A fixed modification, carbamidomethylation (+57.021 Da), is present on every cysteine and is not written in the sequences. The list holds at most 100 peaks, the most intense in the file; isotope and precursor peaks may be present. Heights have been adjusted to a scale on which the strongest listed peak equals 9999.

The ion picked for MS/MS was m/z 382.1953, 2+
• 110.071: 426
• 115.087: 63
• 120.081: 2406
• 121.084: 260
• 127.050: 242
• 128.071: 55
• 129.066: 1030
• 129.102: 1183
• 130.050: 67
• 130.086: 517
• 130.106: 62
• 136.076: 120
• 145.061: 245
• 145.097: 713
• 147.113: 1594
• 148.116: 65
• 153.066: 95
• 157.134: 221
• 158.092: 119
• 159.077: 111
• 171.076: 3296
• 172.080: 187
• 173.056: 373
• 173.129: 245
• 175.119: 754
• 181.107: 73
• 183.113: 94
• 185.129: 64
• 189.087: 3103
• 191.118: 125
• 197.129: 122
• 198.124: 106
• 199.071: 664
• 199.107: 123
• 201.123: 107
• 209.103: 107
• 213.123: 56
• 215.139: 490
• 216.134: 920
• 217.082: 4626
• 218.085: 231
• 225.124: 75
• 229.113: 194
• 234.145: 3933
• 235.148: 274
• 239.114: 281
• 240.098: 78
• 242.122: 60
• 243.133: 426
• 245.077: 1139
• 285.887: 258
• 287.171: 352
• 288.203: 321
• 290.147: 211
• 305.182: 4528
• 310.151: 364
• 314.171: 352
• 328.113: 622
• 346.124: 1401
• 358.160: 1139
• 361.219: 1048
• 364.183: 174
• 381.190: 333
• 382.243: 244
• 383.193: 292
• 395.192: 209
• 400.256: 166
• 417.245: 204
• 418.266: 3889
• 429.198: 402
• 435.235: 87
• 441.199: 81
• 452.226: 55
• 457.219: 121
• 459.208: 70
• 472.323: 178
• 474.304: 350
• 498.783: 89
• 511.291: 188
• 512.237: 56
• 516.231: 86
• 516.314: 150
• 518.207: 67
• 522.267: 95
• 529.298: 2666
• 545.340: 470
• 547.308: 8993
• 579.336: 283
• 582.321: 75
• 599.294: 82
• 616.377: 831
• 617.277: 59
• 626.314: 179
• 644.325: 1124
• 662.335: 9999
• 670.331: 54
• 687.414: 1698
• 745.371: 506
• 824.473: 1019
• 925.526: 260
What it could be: {"TDELASK": "99%"}
Modified residues: none; Chemical formula: C31H54N8O14; Monoisotopic mass: 762.3759 Da; Matched intensity: 71%; Bond coverage: 6 of 6; Precursor neutral mass: 762.376 Da; Residues whose order the peaks leave open: none
Identified fragments:
147.113 y1
234.145 y2
305.182 y3
418.266 y4
547.308 y5
662.335 y6
217.082 b2
346.124 b3
459.208 b4
617.277 b6
129.102 y1-18
130.086 y1-17
216.134 y2-18
287.171 y3-18
400.256 y4-18
201.123 y4-17^2
529.298 y5-18
644.325 y6-18
199.071 b2-18
328.113 b3-18
441.199 b4-18
512.237 b5-18
189.087 a2
157.134 int(LA-28)
159.077 int(AS)
185.129 int(LA)
215.139 int(EL-28)
225.124 int(EL-18)
243.133 int(EL)
245.077 int(DE)
314.171 int(ELA)
358.160 int(DEL)
429.198 int(DELA)
130.106 y1-18 13C
148.116 y1 13C
218.085 b2 13C
235.148 y2 13C

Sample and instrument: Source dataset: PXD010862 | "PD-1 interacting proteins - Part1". Species sampled: Mus musculus. The sample: material: CD4+ effector T cells; extract: Strep-Tactin affinity purification of PD-1 complexes. The proteins had been digested by trypsin. Measurements were performed with Orbitrap Fusion Lumos as the instrument. These are deconvoluted peaks, so an ion of higher charge, the precursor included, can appear at its 1+ m/z.